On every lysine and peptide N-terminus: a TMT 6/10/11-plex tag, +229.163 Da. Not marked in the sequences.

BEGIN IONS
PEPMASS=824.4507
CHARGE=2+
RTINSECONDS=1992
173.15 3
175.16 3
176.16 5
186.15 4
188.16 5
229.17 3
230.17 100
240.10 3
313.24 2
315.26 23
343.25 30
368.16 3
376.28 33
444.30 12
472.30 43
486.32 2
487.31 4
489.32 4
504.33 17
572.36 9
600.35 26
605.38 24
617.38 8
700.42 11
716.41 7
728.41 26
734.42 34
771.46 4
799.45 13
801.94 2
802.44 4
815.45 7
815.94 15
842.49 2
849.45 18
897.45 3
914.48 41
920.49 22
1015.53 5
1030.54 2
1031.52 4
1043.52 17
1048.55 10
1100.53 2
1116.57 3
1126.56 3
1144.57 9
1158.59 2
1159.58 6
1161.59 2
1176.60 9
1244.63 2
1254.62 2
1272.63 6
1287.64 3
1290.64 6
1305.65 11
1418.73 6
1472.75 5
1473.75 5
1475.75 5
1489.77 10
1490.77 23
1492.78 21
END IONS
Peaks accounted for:
- y1, 376.28
- y2, 504.33
- y3, 605.38
- y4, 734.42
- y5, 849.45
- y6, 920.49
- y7, 1048.55
- y8, 1176.60
- y9, 1305.65
- b1, 343.25
- b2, 472.30
- b3, 600.35
- b4, 728.41
- b5, 799.45
- b6, 914.48
- b7, 1043.52
- b8, 1144.57
- b9, 1272.63
- y2-18, 486.32
- y2-17, 487.31
- y4-18, 716.41
- y7-18, 1030.54
- y7-17, 1031.52
- y8-18, 1158.59
- y8-17, 1159.58
- y9-18, 1287.64
- b6-17, 897.45
- b8-18, 1126.56
- b9-18, 1254.62
- a1, 315.26
- a2, 444.30
- a3, 572.36
- a4, 700.42
- a5, 771.46
- a7, 1015.53
- a8, 1116.57
- a9, 1244.63
- parent-18^2, 815.45
- parent-17^2, 815.94
- cleaved tag, 230.17
Rank 1: LEQQADETQK [0.99]
Molecular formula: C64[13C]8H120N16[15N]2O25
Mass error: -0.8 ppm
Intensity explained: 82%
Bonds covered: 9 of 9
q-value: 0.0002
Order not fixed by the main ion series: none

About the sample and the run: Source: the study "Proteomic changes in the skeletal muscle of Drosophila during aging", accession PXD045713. The sample was obtained from Drosophila melanogaster. Experimental condition: run type: fraction series; strain: w1118; material: thorax (skeletal muscle), male; mixed conditions: age 1 week and 8 weeks; fraction: 2. For digestion, trypsin was used. The instrument was Orbitrap Fusion, and the fragmentation method was HCD.